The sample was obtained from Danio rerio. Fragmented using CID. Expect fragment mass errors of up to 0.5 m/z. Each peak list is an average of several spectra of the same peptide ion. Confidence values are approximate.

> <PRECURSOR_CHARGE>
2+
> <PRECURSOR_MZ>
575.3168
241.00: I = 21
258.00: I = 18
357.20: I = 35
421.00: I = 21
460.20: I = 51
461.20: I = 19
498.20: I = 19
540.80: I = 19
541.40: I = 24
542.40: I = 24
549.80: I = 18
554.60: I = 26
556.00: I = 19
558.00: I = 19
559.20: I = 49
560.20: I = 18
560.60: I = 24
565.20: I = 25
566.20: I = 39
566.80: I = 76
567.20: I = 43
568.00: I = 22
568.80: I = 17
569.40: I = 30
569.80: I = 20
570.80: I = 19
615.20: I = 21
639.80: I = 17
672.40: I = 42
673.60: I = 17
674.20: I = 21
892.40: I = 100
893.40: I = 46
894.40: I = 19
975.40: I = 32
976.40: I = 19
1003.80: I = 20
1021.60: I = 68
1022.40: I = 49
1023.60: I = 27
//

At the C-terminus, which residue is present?
R (arginine).

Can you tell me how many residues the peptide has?
Residues: 10.

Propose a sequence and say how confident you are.
- KEGYVLGLDR (confidence 98%)

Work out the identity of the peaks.
m/z 241.00: b2-NH3
m/z 258.00: b2
m/z 460.20: y4
m/z 559.20: b5-H2O
m/z 566.20: precursor-H2O^2+
m/z 672.40: y6
m/z 673.60: y6 iso1
m/z 892.40: y8
m/z 893.40: y8 iso1
m/z 975.40: b9
m/z 976.40: b9 iso1
m/z 1021.60: y9
m/z 1022.40: y9 iso1

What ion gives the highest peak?
The signal at m/z 892.40 corresponds to y8, namely the last 8 residues (GYVLGLDR), charge 1+.

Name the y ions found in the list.
y4, y6, y8 and y9.